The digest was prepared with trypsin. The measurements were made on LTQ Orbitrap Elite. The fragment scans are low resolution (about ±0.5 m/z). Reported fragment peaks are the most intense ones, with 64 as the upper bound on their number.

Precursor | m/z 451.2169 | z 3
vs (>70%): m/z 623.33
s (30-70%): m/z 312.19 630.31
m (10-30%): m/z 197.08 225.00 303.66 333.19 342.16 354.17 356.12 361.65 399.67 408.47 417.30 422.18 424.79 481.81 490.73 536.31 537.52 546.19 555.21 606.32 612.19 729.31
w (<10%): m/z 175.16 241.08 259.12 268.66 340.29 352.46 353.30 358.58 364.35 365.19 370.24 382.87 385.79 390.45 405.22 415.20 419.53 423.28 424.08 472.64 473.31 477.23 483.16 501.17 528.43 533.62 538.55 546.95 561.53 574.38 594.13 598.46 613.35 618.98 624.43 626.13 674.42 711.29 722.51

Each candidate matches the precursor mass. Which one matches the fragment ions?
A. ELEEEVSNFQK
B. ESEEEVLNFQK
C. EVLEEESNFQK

Answer A: ELEEEVSNFQK.

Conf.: secure
Annotation:
y5++	312.19
b3-H2O+	354.17
y6++	361.65
b7-H2O++	399.67
y3-NH3+	405.22
y3+	422.18
b4-H2O+	483.16
y8++	490.73
b4+	501.17
y4+	536.31
y9++	555.21
y5-NH3+	606.32
y10++ or b5-H2O+	612.19
y5+	623.33
y5+ 13C	624.43
b5+	630.31
b6-H2O+	711.29
y6+	722.51
b6+	729.31